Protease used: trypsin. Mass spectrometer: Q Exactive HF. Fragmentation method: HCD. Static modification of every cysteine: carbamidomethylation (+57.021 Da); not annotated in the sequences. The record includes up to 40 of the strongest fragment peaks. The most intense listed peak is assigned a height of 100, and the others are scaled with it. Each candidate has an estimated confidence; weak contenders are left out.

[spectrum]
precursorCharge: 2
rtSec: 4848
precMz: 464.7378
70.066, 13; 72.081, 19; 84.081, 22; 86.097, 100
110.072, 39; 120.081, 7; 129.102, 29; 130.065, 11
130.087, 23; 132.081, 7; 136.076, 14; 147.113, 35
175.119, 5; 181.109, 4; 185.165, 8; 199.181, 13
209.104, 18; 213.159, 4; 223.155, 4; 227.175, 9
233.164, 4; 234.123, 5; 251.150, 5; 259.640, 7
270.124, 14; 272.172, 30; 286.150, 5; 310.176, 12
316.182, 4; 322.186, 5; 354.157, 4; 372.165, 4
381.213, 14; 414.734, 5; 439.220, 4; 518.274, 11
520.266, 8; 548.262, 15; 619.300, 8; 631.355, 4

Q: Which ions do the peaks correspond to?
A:
- 147.11: y1
- 310.18: y2
- 381.21: y3
- 518.27: y4
- 259.64: y4++
- 631.36: y5
- 316.18: y5++
- 548.26: b4
- 619.30: b5
- 129.10: y1-H2O
- 130.09: y1-NH3
- 270.12: a2
- 520.27: a4
- 181.11: int HA-CO
- 209.10: int HA
- 223.16: int LH-CO
- 251.15: int LH
- 322.19: int LHA
- 372.17: int HAY
- 84.08: immonium K-NH3
- 86.10: immonium L/I
- 110.07: immonium H
- 136.08: immonium Y

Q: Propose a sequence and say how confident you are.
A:
- [-17.0265]-QWLHAYK - almost certain, 99%

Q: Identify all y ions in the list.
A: y1, y2, y3, y4 and y5.

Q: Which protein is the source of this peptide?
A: Protein disulfide-isomerase 1 (pdi-1, Q17967, Caenorhabditis elegans), residues 227 to 233.

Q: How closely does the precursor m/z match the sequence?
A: The m/z should be 464.7374 in theory, so the error is +0.8 ppm.

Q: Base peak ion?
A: m/z 86.097 is due to immonium L/I, that is, the immonium ion of leucine or isoleucine.